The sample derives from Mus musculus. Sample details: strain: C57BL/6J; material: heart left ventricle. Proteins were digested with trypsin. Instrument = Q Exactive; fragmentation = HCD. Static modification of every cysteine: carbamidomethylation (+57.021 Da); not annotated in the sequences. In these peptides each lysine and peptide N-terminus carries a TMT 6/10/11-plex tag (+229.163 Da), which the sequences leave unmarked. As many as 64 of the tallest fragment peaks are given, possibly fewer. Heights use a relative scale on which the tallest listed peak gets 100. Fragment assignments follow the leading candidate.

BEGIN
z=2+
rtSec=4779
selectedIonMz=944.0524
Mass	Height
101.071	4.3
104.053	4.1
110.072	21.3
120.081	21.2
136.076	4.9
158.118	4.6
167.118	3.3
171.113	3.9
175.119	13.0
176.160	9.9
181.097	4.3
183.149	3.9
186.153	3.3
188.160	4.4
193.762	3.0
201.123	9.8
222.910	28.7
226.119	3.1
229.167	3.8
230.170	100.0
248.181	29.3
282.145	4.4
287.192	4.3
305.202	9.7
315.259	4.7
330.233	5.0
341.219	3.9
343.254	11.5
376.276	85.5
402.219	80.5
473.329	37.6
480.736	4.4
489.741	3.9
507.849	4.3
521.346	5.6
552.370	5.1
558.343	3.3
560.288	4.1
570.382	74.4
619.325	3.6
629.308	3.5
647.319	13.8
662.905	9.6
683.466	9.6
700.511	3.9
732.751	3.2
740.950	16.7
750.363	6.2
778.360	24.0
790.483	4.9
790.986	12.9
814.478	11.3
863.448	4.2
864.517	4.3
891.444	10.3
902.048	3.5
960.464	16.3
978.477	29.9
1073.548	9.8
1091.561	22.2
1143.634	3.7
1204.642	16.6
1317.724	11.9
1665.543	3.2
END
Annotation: 376.276 y1 +K, 473.329 y2 +P, 570.382 y3 +P, 683.466 y4 +I, 287.192 b1 +G, 402.219 b2 +N(+0.98), 560.288 b4 +GT, 647.319 b5 +S, 778.360 b6 +M, 891.444 b7 +I, 978.477 b8 +S, 1091.561 b9 +L, 1204.642 b10 +I, 1317.724 b11 +I, 552.370 y3-H2O, 629.308 b5-H2O, 960.464 b8-H2O, 1073.548 b9-H2O, 619.325 a5, 750.363 a6, 863.448 a7, 201.123 internal-IS, 104.053 Imm-M, 230.170 whole tag
Matches: {"GN(+0.98)GTSMISLIIPPK": "confident, 99%"}
PTMs: deamidation on N2
Calculated mass: 1886.0953 Da
Explained intensity: 66%
Backbone bonds with an ion: 12 of 13
Species: Mus musculus
Measured neutral mass: 1886.090 Da